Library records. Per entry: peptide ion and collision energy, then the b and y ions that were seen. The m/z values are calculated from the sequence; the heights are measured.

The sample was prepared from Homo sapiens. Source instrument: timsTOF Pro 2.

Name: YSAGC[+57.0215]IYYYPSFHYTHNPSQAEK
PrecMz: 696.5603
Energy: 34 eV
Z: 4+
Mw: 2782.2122
MZ: [815.339,903.416,984.947,659.336,562.283,821.884,773.379]
relInt: [1000,988,694,459,371,365,200]
label: ["b7","y15(2+)","y16(2+)","y6","y5","y14(2+)","y7"]

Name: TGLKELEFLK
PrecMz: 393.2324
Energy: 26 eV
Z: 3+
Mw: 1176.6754
MZ: [386.216,510.310,407.265,536.308,778.435,771.425,649.392,906.529]
relInt: [1000,904,825,825,670,627,458,399]
label: ["b7(2+)","y8(2+)","y3","y4","y6","b7","y5","y7"]

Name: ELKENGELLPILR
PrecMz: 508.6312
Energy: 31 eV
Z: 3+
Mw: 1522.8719
MZ: [498.340,500.271,800.378,671.336,611.424,913.463,249.674,641.380,724.508,401.287,288.203]
relInt: [1000,158,148,141,134,127,118,118,104,60,52]
label: ["y4","b4","b7","b6","y5","b8","y4(2+)","y11(2+)","y6","y3","y2"]

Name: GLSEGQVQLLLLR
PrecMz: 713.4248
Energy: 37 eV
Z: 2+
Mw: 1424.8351
MZ: [854.582,755.514,627.455,572.267,671.336,1168.705,401.287,514.371,258.145,288.203,1255.737,1025.563,1039.662,982.641]
relInt: [1000,973,809,800,659,655,650,623,582,555,477,364,186,100]
label: ["y7","y6","y5","b6","b7","y10","y3","y4","b3","y2","y11","b10","y9","y8"]